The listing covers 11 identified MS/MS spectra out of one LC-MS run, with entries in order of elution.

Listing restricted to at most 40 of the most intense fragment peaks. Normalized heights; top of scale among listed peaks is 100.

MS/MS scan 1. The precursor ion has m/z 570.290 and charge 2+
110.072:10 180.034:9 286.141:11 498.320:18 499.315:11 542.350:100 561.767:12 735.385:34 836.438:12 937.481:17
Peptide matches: {"TTTTPYGRDK": "90%"}
Matched intensity: 37% | Protein match: 2-oxoglutarate ferredoxin oxidoreductase subunit beta (SAMN02745219_02231, A0A1M6I7J2)
Labelled peaks:
286.141  b3-H2O
561.767  prec-NH3^2
735.385  y6
836.438  y7
937.481  y8

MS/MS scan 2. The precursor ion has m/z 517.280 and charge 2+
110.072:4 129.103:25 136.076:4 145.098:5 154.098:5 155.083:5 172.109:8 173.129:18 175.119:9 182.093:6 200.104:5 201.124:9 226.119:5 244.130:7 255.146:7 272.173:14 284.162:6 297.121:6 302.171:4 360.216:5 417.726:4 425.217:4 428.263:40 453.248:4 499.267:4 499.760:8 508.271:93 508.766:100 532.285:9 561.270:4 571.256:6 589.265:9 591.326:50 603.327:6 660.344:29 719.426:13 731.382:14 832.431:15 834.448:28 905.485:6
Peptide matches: {"QADKYGVPR": "99%"}
Matched intensity: 70%
Labelled peaks:
136.076  imm Y
172.109  a2
175.119  y1
182.093  b2-H2O
200.104  b2
244.130  internal-DK
255.146  y2-NH3
272.173  y2
297.121  b3-H2O
360.216  y6^2
417.726  y7^2
425.217  b4-H2O
428.263  y4
453.248  y8^2
508.271  prec-H2O^2
508.766  prec-NH3^2
589.265  b5-NH3
591.326  y5
719.426  y6
834.448  y7
905.485  y8
Probable co-eluting peptide: SLTAGASAAGAR, charge 2, m/z 516.78; its peaks: b2 201.124, b3 302.171, y6 532.285, y7 603.327, y8 660.344, y9 731.382, y10 832.431

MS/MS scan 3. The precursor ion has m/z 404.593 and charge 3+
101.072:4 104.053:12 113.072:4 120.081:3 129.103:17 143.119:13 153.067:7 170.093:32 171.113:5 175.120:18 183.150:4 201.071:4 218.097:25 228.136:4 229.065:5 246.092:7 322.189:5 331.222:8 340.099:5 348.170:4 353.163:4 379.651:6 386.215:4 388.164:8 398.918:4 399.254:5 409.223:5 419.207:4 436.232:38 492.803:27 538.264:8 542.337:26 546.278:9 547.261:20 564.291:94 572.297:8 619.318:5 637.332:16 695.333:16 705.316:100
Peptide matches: {"KVGAVIVVDRR": "90%"}
Matched intensity: 15% | Protein match: dCMP deaminase (SAMN02745219_02055, A0A1M6HN51)
Labelled peaks:
175.120  y1
331.222  y2
398.918  prec-NH3^3
399.254  prec-NH3^3 M+1
492.803  y9^2
542.337  y10^2

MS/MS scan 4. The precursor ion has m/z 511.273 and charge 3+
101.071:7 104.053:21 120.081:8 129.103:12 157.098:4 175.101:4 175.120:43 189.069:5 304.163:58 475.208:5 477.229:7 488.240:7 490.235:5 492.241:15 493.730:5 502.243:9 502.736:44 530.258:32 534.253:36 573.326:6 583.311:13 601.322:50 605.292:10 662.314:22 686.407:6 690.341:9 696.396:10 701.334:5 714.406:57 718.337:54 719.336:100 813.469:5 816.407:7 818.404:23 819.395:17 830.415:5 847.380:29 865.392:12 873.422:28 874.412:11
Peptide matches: {"KEETIIVGGAGSQDK": "99%"}
Matched intensity: 47%
Labelled peaks:
101.071  imm Q
129.103  y1-H2O
157.098  internal-VG
477.229  y4
488.240  b4
534.253  y5
573.326  a5
583.311  b5-H2O
601.322  b5
605.292  y6
662.314  y7
686.407  a6
696.396  b6-H2O
714.406  b6
719.336  y8
813.469  b7
818.404  y9

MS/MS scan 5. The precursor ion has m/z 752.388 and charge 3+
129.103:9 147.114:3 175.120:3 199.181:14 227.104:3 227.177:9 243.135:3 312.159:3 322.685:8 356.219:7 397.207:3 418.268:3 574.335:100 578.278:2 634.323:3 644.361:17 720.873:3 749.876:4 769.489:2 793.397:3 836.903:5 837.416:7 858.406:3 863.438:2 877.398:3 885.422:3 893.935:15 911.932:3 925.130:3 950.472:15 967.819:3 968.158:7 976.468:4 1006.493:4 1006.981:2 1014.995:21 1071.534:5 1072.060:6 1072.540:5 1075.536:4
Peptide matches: {"ILEINSSPDRLDLNEHYAR": "90%"}
Matched intensity: 32% | Protein match: DNA-directed DNA polymerase (SAMN02745219_01380, A0A1M6F6J7)
Labelled peaks:
175.120  y1
199.181  a2
227.177  b2
356.219  b3
749.876  y12^2
793.397  y13^2
836.903  y14^2
885.422  y7-NH3
893.935  y15^2
950.472  y16^2
1014.995  y17^2
1071.534  y18^2

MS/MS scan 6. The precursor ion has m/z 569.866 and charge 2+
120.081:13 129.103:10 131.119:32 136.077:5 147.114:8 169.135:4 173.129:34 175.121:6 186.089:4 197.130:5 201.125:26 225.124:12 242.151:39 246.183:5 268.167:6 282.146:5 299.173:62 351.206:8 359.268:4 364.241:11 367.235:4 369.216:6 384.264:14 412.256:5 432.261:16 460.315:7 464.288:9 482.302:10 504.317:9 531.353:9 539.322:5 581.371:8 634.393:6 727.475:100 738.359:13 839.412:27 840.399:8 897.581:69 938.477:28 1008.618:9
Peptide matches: {"LQGLPVATIVK": "99%"}
Matched intensity: 64% | Protein match: Dihydroorotase (pyrC, A0A1M6BSX6)
Labelled peaks:
129.103  y1-H2O
147.114  y1
169.135  internal-PV-CO
186.089  internal-QG
197.130  internal-PV
225.124  b2-NH3
242.151  b2
246.183  y2
268.167  internal-GLP
282.146  b3-NH3
299.173  b3
359.268  y3
364.241  y7^2
367.235  internal-GLPV
369.216  internal-PVAT
384.264  a4
412.256  b4
460.315  y4
482.302  internal-PVATI
504.317  y10-H2O^2
531.353  y5
581.371  internal-PVATIV
727.475  y7
897.581  y9
1008.618  y10-NH3

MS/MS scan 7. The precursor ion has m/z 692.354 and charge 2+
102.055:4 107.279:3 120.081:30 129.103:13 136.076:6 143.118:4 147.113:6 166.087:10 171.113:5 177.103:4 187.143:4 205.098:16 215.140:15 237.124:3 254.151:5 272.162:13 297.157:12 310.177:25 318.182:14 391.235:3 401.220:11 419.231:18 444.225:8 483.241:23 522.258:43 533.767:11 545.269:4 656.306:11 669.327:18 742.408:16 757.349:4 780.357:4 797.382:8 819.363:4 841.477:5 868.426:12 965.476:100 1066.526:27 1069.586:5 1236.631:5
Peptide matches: {"FGITPAQFPDYK": "99%"}
Matched intensity: 89% | Protein match: DNA polymerase I (polA, A0A1M6FAG6)
Labelled peaks:
120.081  imm F
129.103  y1-H2O
136.076  imm Y
143.118  internal-GI-CO
147.113  y1
171.113  internal-GI
177.103  a2
187.143  internal-IT-CO
205.098  b2
215.140  internal-IT
254.151  internal-GIT-H2O
272.162  internal-GIT
297.157  internal-PAQ
310.177  y2
318.182  b3
391.235  a4
401.220  b4-H2O
419.231  b4
444.225  internal-PAQF
483.241  y8^2
522.258  y4
533.767  y9^2
656.306  internal-PAQFPD
669.327  y5
780.357  y6-NH3
797.382  y6
868.426  y7
965.476  y8
1066.526  y9
1236.631  y11

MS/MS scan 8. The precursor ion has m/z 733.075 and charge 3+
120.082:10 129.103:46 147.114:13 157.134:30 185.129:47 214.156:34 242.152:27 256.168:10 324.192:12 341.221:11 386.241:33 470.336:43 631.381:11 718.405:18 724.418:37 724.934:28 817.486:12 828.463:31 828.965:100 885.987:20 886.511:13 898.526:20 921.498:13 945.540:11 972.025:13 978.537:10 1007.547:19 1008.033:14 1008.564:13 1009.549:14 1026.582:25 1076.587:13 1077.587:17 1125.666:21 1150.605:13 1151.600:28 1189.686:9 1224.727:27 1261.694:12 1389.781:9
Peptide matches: {"LAATANPGLQALMQVSGVKAEK": "90%"}
Matched intensity: 32% | Protein match: Single-stranded-DNA-specific exonuclease RecJ (SAMN02745219_03269, A0A1M6LXP3)
Labelled peaks:
129.103  y1-H2O
147.114  y1
157.134  a2
185.129  b2
256.168  b3
631.381  y6
718.405  y7
817.486  y8
828.463  y16^2
945.540  y9
1008.564  b11
1076.587  y10
1077.587  y10 M+1
1189.686  y11

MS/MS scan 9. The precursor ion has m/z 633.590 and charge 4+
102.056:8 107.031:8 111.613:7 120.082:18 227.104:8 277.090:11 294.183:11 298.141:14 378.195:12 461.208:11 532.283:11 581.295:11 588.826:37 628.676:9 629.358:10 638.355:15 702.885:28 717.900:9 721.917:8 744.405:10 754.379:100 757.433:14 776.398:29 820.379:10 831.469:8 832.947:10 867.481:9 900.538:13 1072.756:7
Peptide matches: {"HIGKQALLDEAVEM[Oxidation]LIPEAYFK": "90%"}
Matched intensity: 70% | Protein match: Trigger factor (tig, A0A1M6IYP4)
Labelled peaks:
102.056  imm E
120.082  imm F
227.104  internal-PE
277.090  internal-EM[Oxidation]
294.183  y2
298.141  internal-PEA
461.208  internal-PEAY
588.826  b11^2
629.358  b12-H2O^2
638.355  b12^2
702.885  b13^2
754.379  y6
776.398  b14^2
832.947  b15^2
867.481  y7

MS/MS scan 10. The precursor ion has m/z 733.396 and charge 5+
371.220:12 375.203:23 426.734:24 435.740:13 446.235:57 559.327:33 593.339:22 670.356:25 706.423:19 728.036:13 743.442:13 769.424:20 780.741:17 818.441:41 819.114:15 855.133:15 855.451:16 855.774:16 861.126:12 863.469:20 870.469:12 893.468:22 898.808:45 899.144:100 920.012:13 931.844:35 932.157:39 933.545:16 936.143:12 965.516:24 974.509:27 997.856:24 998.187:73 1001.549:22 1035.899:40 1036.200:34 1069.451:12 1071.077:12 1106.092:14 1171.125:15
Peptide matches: {"ADKAGLNVTVNQLEAHYLAGGNVDRVVDALIAAER": "90%"}
Matched intensity: 57%
Labelled peaks:
375.203  y3
426.734  b9-H2O^2
435.740  b9^2
446.235  y4
559.327  y5
670.356  b7
743.442  y7
769.424  b8
863.469  y17^2
870.469  b9
898.808  y25^3
899.144  y25^3 M+1
920.012  y18^2
931.844  y26^3
965.516  y27^3
997.856  b29^3
998.187  b29^3 M+1
1001.549  y19^2

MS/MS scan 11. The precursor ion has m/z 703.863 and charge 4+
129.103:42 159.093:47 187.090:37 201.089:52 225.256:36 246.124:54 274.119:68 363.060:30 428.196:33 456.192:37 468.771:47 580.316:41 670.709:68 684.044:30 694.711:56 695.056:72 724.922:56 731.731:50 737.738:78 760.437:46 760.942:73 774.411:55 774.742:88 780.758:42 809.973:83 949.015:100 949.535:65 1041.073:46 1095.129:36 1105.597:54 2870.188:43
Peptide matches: {"EASWEEALDYVAAKLAEVKEKYGGR": "90%"}
Matched intensity: 52% | Protein match: Thiosulfate reductase / polysulfide reductase chain A (SAMN02745219_00144, A0A1M6AHT1)
Labelled peaks:
159.093  imm W
201.089  b2
246.124  internal-SW-CO
274.119  internal-SW
456.192  b4-H2O
468.771  y8^2
580.316  y5
670.709  y18^3
724.922  y13^2
760.437  y14^2
760.942  y14^2 M+1
809.973  y15^2
949.015  y17^2
1041.073  y19^2
1105.597  y20^2

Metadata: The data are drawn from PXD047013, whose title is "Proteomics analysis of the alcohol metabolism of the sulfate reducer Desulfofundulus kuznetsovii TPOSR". Biological source: Desulfofundulus sp. TPOSR. Proteolytic enzyme: trypsin. Recorded with HCD fragmentation (instrument: Orbitrap Exploris 480).